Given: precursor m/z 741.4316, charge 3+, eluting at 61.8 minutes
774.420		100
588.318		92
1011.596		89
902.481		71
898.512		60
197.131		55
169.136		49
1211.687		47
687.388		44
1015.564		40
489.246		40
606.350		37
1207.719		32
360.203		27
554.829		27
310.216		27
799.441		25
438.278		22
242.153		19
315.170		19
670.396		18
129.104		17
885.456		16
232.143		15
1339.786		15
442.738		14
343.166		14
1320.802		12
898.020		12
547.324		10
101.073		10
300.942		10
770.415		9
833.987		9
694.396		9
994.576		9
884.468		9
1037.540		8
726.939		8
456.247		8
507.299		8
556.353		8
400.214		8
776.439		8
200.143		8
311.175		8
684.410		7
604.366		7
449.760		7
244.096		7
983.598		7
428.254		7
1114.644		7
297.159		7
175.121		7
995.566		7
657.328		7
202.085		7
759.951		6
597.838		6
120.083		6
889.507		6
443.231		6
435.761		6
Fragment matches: 175.121 (y1 +R), 232.143 (y2 +G), 360.203 (y3 +Q), 489.246 (y4 +E), 588.318 (y5 +V), 687.388 (y6 +V), 774.420 (y7 +S), 902.481 (y8 +Q), 1015.564 (y9 +L), 1114.644 (y10 +V), 1211.687 (y11 +P), 606.350 (y11^2), 556.353 (b5), 684.410 (b6 +Q), 799.441 (b7 +D), 898.512 (b8 +V), 449.760 (b8^2), 1011.596 (b9 +L), 554.829 (b10^2 +P), 1207.719 (b11 +V), 604.366 (b11^2), 1320.802 (b12 +L), 884.468 (y8-H2O), 885.456 (y8-NH3), 442.738 (y8-H2O^2), 443.231 (y8-NH3^2), 597.838 (y11-NH3^2), 994.576 (b9-NH3), 983.598 (a9), 169.136 (internal PV-CO), 197.131 (internal PV), 202.085 (internal SN), 242.153 (internal IQ), 244.096 (internal QD), 297.159 (internal ISN-H2O), 310.216 (internal VLP), 315.170 (internal ISN), 343.166 (internal QDV), 428.254 (internal ISNI), 438.278 (internal PVLQ), 101.073 (imm Q)
Suggested sequence: KISNIQDVLPVLQSVVEQGR - very high
Modified residues: none; Calculated monoisotopic mass: 2221.2430 Da; Matched intensity: 84%; Bonds covered: 15 of 19; Order not fixed by the main ion series: K1-I5

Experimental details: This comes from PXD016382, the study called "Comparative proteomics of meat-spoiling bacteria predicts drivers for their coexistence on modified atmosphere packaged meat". Sample conditions: material: bacterial cells; medium: meat simulation medium; time: exponential growth phase. Proteolytic enzyme: trypsin. Instrument and fragmentation method: Q Exactive HF-X, HCD.